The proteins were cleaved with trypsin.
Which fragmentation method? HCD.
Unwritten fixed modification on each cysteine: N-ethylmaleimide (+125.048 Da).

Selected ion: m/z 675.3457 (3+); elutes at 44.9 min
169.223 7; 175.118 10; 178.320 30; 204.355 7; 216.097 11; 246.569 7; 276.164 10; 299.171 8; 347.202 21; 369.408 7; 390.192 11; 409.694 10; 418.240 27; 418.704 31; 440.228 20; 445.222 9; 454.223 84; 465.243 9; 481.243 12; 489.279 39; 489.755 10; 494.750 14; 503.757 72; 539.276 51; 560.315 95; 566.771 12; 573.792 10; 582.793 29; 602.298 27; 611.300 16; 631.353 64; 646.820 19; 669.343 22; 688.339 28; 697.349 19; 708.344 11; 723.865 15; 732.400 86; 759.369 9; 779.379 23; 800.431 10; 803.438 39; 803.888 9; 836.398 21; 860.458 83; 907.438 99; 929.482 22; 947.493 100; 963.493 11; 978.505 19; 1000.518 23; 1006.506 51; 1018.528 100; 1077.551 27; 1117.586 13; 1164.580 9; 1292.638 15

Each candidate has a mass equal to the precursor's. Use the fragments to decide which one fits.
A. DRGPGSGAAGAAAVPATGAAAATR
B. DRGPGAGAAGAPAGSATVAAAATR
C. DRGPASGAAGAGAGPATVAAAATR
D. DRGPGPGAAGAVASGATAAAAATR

Answer: D

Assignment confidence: 99%
Peak annotations:
- 175.118: y1
- 216.097: ASG internal
- 276.164: y2
- 299.171: AGAV internal
- 347.202: y3
- 390.192: b9^2
- 409.694: b10-H2O^2
- 418.240: y4
- 418.704: b10^2
- 445.222: b11-H2O^2
- 454.223: b11^2
- 465.243: y11-H2O^2
- 489.279: y5
- 494.750: b12-H2O^2
- 503.757: b12^2
- 539.276: b13^2
- 560.315: y6
- 573.792: b14-H2O^2
- 582.793: b14^2
- 602.298: b15-H2O^2
- 611.300: b15^2
- 631.353: y7
- 646.820: b16^2
- 669.343: p-H2O^3
- 688.339: b17-H2O^2
- 697.349: b17^2
- 708.344: b8
- 723.865: b18-H2O^2
- 732.400: y8
- 759.369: b19-H2O^2
- 779.379: b9
- 803.438: y9
- 803.888: b20^2
- 836.398: b10
- 860.458: y10
- 907.438: b11
- 929.482: y11-H2O
- 947.493: y11
- 978.505: a12
- 1000.518: y12-H2O
- 1006.506: b12
- 1018.528: y12
- 1077.551: b13
- 1117.586: y13
- 1164.580: b14
- 1292.638: b16